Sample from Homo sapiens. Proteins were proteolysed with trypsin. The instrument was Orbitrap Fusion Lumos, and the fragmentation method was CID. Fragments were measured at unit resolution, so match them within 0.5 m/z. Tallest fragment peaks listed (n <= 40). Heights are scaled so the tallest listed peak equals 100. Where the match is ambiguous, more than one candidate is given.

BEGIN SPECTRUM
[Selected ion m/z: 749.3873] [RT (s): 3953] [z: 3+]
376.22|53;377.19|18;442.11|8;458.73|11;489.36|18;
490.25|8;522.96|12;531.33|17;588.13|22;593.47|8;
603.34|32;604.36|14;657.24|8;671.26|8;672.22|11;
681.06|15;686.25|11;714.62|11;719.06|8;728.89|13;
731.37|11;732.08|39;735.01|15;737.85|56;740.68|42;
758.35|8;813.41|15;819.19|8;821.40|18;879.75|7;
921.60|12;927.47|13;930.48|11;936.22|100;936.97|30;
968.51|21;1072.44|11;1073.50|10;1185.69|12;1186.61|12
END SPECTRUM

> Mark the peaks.
y1 +K[TMT6plex]	376.22
y2 +I	489.36
y3 +N	603.34
y7++	531.33
y10++ +SVI	681.06
y15++	930.48
b11	1072.44
b12++ +I	593.47
b13++ +Q	657.24
b14++ +N	714.62
b15++ +S	758.35
b17++ +EN	879.75
b18++ +I	936.22
b16-H2O++	813.41
y1 isotope	377.19
y3 isotope	604.36

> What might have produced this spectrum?
TASQGPQTDSVIQNSENIK[TMT6plex] (confident)

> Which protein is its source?
Rho guanine nucleotide exchange factor 12 (ARHGEF12, Q9NZN5), residues 1286 to 1304.

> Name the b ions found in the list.
b11, b12, b13, b14, b15, b17 and b18.

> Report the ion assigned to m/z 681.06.
m/z 681.06 = y10++; the last 10 residues (SVIQNSENIK), charge 2+.

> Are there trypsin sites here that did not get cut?
Missed sites: 0.